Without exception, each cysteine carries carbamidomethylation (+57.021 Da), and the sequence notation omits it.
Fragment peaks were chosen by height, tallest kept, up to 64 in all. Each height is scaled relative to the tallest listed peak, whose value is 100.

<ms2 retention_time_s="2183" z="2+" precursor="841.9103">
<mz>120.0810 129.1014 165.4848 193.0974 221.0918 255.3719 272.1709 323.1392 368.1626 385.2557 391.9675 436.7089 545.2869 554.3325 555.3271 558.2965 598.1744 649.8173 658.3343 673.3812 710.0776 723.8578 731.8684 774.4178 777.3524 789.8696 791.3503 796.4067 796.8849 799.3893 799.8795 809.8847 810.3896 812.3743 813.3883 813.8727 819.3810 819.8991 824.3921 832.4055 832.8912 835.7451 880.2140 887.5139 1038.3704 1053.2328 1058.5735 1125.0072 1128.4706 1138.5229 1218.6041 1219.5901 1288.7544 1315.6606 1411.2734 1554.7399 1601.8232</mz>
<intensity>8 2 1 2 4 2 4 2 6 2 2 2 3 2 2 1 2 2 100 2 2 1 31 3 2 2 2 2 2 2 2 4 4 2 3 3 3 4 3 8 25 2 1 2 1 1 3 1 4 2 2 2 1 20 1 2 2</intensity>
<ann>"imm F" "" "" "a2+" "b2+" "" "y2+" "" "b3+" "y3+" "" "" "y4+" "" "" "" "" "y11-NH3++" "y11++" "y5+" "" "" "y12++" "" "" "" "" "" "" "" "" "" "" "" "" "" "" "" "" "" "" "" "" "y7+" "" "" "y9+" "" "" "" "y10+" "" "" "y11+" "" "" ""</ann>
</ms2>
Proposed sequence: GYFPCGNLTKCLPR
Confidence in the match: 99%
Intensity explained: 63%; Precursor neutral mass: 1681.806 Da; Order not fixed by the main ion series: G1-Y2, G6-N7, L8-T9, P13-R14

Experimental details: Recorded for this sample: run type: standard. Dissociation method: HCD. Source: synthetic peptides.